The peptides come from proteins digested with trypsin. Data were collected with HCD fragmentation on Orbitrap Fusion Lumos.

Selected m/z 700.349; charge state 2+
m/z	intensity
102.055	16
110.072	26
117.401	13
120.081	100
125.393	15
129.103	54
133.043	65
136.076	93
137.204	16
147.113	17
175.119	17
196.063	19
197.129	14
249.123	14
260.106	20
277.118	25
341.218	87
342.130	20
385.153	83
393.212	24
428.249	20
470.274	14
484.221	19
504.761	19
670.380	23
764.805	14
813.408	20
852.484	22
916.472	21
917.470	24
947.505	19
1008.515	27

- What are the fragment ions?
  y1	147.11
y3	341.22
y4	428.25
y6	670.38
y8	916.47
b3	385.15
b4	484.22
y1-H2O	129.10
y8-CH4SO	852.48
a2	197.13
imm E	102.06
imm C(cam)	133.04
y8 M+1	917.47

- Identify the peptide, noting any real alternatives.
  [-17.0265]-QIC[+57.0215]VVM[+15.9949]LESPPK
Confidence: confident, 99%

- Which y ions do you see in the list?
  y1, y3, y4, y6 and y8.

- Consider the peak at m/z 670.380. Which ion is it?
  The ion observed at m/z 670.380 is y6. It represents the last 6 residues (LESPPK), charge 1+.

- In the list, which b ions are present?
  b3 and b4.

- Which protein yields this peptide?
  Poly(rC)-binding protein 2 (Pcbp2, Q61990), residues 161 to 172 (other genes whose proteins hold it: 1).